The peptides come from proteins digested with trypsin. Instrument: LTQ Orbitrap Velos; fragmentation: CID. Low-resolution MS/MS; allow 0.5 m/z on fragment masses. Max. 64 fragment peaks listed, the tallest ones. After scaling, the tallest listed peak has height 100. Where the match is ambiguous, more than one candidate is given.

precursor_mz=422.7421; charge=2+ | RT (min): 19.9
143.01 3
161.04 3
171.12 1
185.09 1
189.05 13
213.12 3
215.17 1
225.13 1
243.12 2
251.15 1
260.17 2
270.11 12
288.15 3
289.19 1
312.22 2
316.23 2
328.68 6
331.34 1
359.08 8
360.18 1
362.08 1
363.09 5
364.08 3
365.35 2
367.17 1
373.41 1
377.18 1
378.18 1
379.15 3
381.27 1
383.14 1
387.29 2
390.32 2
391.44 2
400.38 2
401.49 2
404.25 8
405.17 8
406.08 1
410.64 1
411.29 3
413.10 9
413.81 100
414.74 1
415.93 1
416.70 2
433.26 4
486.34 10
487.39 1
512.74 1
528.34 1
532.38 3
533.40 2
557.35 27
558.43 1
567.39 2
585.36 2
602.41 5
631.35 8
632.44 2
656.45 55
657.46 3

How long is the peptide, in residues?
Its length is 8 residues.

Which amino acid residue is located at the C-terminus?
Lysine (K)

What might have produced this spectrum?
1. STVAPELK (prob. 0.99)

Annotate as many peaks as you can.
413.81  p-H2O^2
656.45  y6
557.35  y5
189.05  b2
270.11  b3-H2O
486.34  y4
359.08  b4
328.68  y6^2
657.46  y6 13C
161.04  a2
288.15  b3
585.36  b6
360.18  b4 13C
558.43  y5 13C
487.39  y4 13C

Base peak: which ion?
At m/z 413.81: p-H2O^2, corresponding to the whole peptide after loss of water.

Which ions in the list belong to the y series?
y4, y5 and y6.

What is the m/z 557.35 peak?
Peak at m/z 557.35, assigned y5: the last 5 residues (APELK), charge 1+.